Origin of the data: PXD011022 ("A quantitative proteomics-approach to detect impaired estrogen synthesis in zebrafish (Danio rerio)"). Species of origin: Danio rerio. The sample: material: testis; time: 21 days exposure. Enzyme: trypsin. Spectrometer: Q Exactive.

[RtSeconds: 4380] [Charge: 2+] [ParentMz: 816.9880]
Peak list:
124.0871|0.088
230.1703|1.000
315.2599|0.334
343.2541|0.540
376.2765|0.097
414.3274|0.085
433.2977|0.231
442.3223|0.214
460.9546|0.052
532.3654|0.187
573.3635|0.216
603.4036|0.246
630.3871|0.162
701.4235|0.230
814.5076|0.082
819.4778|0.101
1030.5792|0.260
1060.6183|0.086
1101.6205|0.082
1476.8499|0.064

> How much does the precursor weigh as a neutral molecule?
1631.961 Da. Working: subtract the proton mass 1.00728 from the m/z, then multiply by 2.

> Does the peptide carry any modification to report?
Yes, record a TMT 6/10/11-plex tag on the N-terminus and a TMT 6/10/11-plex tag on K12.

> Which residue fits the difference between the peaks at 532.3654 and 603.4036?
A residue mass of 71.0371, that of alanine (A), matches the observed gap of 71.0382.

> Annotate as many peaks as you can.
cleaved tag (230.17), b1+ (343.25), a1+ (315.26), b8+ (1030.58), y4+ (603.40), y2+ (433.30), b5+ (701.42), b3+ (573.36), b2+ (442.32), y3+ (532.37), b4+ (630.39), y6+ (819.48), y1+ (376.28), y9+ (1060.62), a2+ (414.33), b9+ (1101.62), b6+ (814.51)

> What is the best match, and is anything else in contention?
{"[TMT6plex]-IVMGAITDAVGK[TMT6plex]": 0.99}

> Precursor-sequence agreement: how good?
Error in ppm: -4.4 (calculated m/z 816.9916).